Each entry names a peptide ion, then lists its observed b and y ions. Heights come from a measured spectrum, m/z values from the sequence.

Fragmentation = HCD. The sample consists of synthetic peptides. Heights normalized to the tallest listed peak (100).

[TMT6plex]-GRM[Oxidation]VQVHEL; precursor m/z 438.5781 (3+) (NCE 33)
132.102[23] = y1
222.150[8] = b2^2
261.145[4] = y2
295.668[3] = b3^2
345.202[4] = b4^2
398.203[12] = y3
409.231[64] = b5^2
443.293[1] = b2
458.765[100] = b6^2
497.272[3] = y4
527.295[69] = b7^2
591.816[8] = b8^2
625.330[1] = y5
817.455[4] = b5
916.524[7] = b6

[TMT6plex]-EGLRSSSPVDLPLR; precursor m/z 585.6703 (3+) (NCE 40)
175.119[35] = y1
288.203[2] = y2
343.213[8] = b4^2
359.213[5] = b1
385.256[11] = y3
386.729[2] = b5^2
405.248[3] = y7^2
416.234[9] = b2
430.245[2] = b6^2
473.761[11] = b7^2
498.340[64] = y4
522.288[3] = b8^2
529.318[9] = b3
571.822[7] = b9^2
613.367[13] = y5
629.335[100] = b10^2
685.878[11] = b11^2
698.899[4] = y13^2
712.435[6] = y6
734.404[3] = b12^2
790.946[2] = b13^2
809.488[16] = y7
896.520[5] = y8
946.516[2] = b7
983.552[4] = y9
1070.584[7] = y10
1257.664[6] = b10
1370.748[1] = b11

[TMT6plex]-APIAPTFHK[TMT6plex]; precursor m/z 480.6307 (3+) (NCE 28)
257.171[100] = y2^2
301.207[22] = b1
330.705[47] = y3^2
376.276[65] = y1
381.229[7] = y4^2
398.260[2] = b2
429.755[81] = y5^2
465.274[13] = y6^2
511.344[29] = b3
513.335[70] = y2
532.808[10] = b8^2
570.342[9] = y8^2
582.381[79] = b4
660.403[14] = y3
761.451[9] = y4
780.482[16] = b6
858.503[6] = y5
927.550[11] = b7
929.541[2] = y6

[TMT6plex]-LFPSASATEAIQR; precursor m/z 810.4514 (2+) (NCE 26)
175.119[16] = y1
303.178[3] = y2
343.254[68] = b1
487.299[20] = y4
490.323[100] = b2
587.375[2] = b3
616.341[1] = y5
639.328[9] = y12^2
674.407[3] = b4
717.389[2] = y6
745.445[6] = b5
788.426[11] = y7
875.458[6] = y8
1004.561[2] = b8
1033.527[5] = y10
1130.580[76] = y11
1133.604[11] = b9
1204.641[6] = b10
1277.648[33] = y12
1317.725[6] = b11
1445.784[5] = b12

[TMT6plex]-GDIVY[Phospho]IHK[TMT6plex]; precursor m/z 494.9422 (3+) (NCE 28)
257.171[100] = y2^2
313.713[17] = y3^2
376.276[89] = y1
402.219[20] = b2
435.228[28] = y4^2
513.335[81] = y2
515.303[23] = b3
541.304[22] = y6^2
554.276[36] = b7^2
614.371[59] = b4
626.419[14] = y3
857.401[41] = b5
869.448[7] = y4
970.485[23] = b6

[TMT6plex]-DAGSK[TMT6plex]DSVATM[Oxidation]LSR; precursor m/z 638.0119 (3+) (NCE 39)
175.119[69] = y1
262.151[12] = y2
345.197[52] = b1
375.235[12] = y3
416.234[17] = b2
459.276[12] = b5^2
473.256[9] = b3
516.790[100] = b6^2
560.306[52] = b7^2
609.840[48] = b8^2
645.359[50] = b9^2
694.355[2] = y6
695.883[33] = b10^2
769.400[4] = b11^2
784.419[4] = y13^2
825.942[2] = b12^2
869.458[2] = b13^2
1032.573[3] = b6
1119.605[1] = b7

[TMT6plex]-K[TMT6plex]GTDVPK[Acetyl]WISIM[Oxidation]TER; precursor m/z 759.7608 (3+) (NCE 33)
175.119[6] = y1
294.218[1] = b1^2
304.162[1] = y2
373.252[2] = b3^2
405.209[2] = y3
430.766[100] = b4^2
480.300[24] = b5^2
528.826[5] = b6^2
552.245[1] = y4
613.879[26] = b7^2
659.845[7] = y10^2
665.329[1] = y5
706.919[9] = b8^2
752.361[6] = y6
763.461[5] = b9^2
806.977[2] = b10^2
860.524[10] = b4
865.445[3] = y7
959.593[7] = b5
1051.524[4] = y8
1226.751[1] = b7
1318.682[2] = y10
1417.751[1] = y11

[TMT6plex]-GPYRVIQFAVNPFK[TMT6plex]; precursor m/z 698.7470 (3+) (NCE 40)
310.702[30] = y3^2
352.208[21] = b4^2
376.276[74] = y1
458.284[23] = b6^2
522.314[38] = b7^2
523.344[40] = y2
547.308[16] = b3
595.848[37] = b8^2
620.397[100] = y3
631.366[80] = b9^2
680.901[41] = b10^2
734.440[34] = y4
737.922[53] = b11^2
833.508[18] = y5
904.525[14] = y13^2
1261.725[20] = b9

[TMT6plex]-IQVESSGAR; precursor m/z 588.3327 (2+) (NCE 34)
175.119[100] = y1
246.156[6] = y2
303.178[7] = y3
343.254[84] = b1
390.210[6] = y4
471.313[44] = b2
477.242[71] = y5
570.381[24] = b3
606.284[16] = y6
699.424[57] = b4
705.353[23] = y7
786.456[26] = b5
833.411[77] = y8
873.488[18] = b6
930.509[25] = b7
1001.547[26] = b8

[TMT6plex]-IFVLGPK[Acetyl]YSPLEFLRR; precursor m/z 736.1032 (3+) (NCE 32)
166.114[2] = y2^2
175.119[100] = y1
222.656[4] = y3^2
296.190[89] = y4^2
331.220[6] = y2
343.254[94] = b1
360.711[6] = y5^2
417.253[2] = y6^2
444.304[4] = y3
465.780[55] = y7^2
490.323[45] = b2
509.296[32] = y8^2
513.831[30] = b7^2
589.391[76] = b3
590.827[23] = y9^2
591.373[10] = y4
595.363[4] = b8^2
638.879[9] = b9^2
675.880[2] = y10^2
702.475[68] = b4
720.415[4] = y5
724.406[36] = y11^2
752.917[54] = y12^2
759.497[78] = b5
809.459[26] = y13^2
833.499[3] = y6
858.993[19] = y14^2
930.552[21] = y7
932.528[80] = y15^2
1016.595[30] = b15^2
1017.584[30] = y8
1180.647[4] = y9
1189.718[6] = b8
1276.750[5] = b9

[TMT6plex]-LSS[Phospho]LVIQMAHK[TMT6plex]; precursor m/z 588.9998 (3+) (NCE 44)
257.171[30] = y2^2
292.690[7] = y3^2
343.254[16] = b1
358.210[3] = y4^2
376.276[100] = y1
430.286[9] = b2
513.335[48] = y2
584.372[35] = y3
715.412[16] = y4
809.437[18] = b5
843.471[4] = y5
956.555[2] = y6
1050.580[1] = b7

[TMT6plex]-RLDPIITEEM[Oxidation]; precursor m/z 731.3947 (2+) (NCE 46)
166.053[29] = y1
295.096[1] = y2
386.271[23] = b1
412.763[19] = b5^2
469.305[6] = b6^2
499.355[9] = b2
519.829[4] = b7^2
584.350[3] = b8^2
614.382[100] = b3
711.435[8] = b4
824.519[15] = b5
937.603[3] = b6